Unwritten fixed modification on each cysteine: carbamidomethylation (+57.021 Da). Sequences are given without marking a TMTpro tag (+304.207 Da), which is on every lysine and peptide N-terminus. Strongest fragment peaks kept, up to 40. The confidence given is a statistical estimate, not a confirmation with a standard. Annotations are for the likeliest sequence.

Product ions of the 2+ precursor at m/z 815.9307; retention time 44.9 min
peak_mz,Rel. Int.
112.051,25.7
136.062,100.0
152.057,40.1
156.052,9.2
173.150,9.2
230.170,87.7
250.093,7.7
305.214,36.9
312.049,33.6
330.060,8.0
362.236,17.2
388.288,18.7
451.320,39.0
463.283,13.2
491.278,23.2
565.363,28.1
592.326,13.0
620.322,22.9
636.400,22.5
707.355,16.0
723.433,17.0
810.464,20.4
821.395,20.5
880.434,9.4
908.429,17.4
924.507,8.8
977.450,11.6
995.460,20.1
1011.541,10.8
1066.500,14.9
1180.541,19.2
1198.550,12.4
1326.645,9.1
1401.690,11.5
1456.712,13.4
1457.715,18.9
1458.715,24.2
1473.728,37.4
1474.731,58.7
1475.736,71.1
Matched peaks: tag ion 305.214, b1 362.236, y1 451.320, a2 463.283, b2 491.278, y2 565.363, a3 592.326, b3 620.322, y3 636.400, b4 707.355, y4 723.433, y5 810.464, b5 821.395, a6 880.434, b6 908.429, y6 924.507, b7-H2O 977.450, b7 995.460, y7 1011.541, b8 1066.500, b9 1180.541
Best match: GEESNSSANK (99%)
Elemental formula: C54[13C]14H113N15[15N]4O26
Intensity explained: 40%
Backbone bonds with an ion: 9 of 9
Precursor neutral mass: 1629.847 Da

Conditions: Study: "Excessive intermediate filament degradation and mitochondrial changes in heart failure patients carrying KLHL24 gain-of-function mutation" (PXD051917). This sample is of Homo sapiens origin. Proteolysis: trypsin. MS2 spectra: HCD, acquired on Orbitrap Exploris 480.